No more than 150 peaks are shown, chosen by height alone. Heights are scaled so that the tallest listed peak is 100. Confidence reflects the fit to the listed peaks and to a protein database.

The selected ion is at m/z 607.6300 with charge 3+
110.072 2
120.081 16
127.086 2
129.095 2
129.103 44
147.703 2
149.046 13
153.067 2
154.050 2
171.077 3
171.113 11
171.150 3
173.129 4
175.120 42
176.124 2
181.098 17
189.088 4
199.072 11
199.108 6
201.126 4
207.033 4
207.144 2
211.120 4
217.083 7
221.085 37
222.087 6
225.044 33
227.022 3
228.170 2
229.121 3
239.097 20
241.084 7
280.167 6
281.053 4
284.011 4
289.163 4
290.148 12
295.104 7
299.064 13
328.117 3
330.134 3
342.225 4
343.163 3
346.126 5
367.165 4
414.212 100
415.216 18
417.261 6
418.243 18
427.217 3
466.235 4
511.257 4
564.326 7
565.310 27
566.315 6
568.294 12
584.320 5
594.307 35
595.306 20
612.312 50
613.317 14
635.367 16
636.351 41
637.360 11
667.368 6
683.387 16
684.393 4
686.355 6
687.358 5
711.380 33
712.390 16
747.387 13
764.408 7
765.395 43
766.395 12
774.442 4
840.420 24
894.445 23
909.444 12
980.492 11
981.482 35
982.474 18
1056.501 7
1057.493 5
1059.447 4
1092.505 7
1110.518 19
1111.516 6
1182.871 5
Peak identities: 175.120 y1 +R, 290.148 y2 +N[Deamidated], 418.243 y3 +K, 565.310 y4 +F, 636.351 y5 +A, 765.395 y6 +E, 894.445 y7 +E, 981.482 y8 +S, 1110.518 y9 +E, 414.212 b4, 511.257 b5 +P, 612.312 b6 +T, 711.380 b7 +V, 840.420 b8 +E, 1056.501 b10 +SE, 747.387 y6-H2O, 1092.505 y9-H2O, 211.120 b2-NH3, 594.307 b6-H2O, 909.444 b9-H2O, 584.320 a6, 683.387 a7, 171.113 int PT-CO, 173.129 int TV-CO, 181.098 int PT-H2O, 189.088 int ES-CO, 199.072 int ES-H2O, 199.108 int PT, 201.126 int TV, 217.083 int ES, 229.121 int VE, 328.117 int ESE-H2O, 330.134 int EEA, 346.126 int ESE, 120.081 Imm-F, 176.124 y1 M+1, 415.216 b4 M+1, 566.315 y4 M+1, 595.306 b6-H2O M+1, 613.317 b6 M+1, 637.360 y5 M+1, 684.393 a7 M+1, 766.395 y6 M+1, 1111.516 y9 M+1
Interpretation: ARADPTVESEEAFKN[Deamidated]R, probability 0.90
PTMs: deamidation on N15
Molecular formula: C76H121N23O29
Mass error: -1.0 ppm
Intensity explained: 67%
Backbone bonds with an ion: 12 of 15
Taxon: Homo sapiens
Order not fixed by the main ion series: A1-D4

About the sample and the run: The sample originates from Homo sapiens. Digestion was done with trypsin. Ions fragmented via HCD.